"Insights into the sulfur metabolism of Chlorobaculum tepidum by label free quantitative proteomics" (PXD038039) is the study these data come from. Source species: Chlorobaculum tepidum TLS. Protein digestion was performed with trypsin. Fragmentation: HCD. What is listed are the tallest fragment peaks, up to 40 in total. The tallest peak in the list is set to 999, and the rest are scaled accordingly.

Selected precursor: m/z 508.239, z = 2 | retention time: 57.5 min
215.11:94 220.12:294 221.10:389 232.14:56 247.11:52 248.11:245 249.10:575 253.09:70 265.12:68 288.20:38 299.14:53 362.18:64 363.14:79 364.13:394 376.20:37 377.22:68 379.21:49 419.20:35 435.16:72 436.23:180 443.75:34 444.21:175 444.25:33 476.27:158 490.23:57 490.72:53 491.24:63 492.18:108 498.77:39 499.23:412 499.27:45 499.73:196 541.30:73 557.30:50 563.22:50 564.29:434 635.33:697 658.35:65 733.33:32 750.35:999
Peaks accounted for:
232.14,y2
379.21,y3
436.23,y4
564.29,y6
635.33,y7
750.35,y8
444.21,y9++
215.11,y2-NH3
362.18,y3-NH3
419.20,y4-NH3
733.33,y8-NH3
248.11,b2-H2O
249.10,b2-NH3
363.14,b3-H2O
364.13,b3-NH3
435.16,b4-NH3
492.18,b5-NH3
563.22,b6-NH3
499.23,p-H2O++
499.73,p-NH3++
253.09,internal HD
Best hit: QHDAGAGFGR [secure, 99%]
Monoisotopic mass: 1014.4631 Da | Share of listed intensity explained: 75% | Bonds covered: 7 of 9 | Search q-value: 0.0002 | Protein match: Ferrous iron transporter FeoA-like domain-containing protein (CT1744, Q8KBP1) | Measured neutral mass: 1014.463 Da | Specificity: one end was not made by the enzyme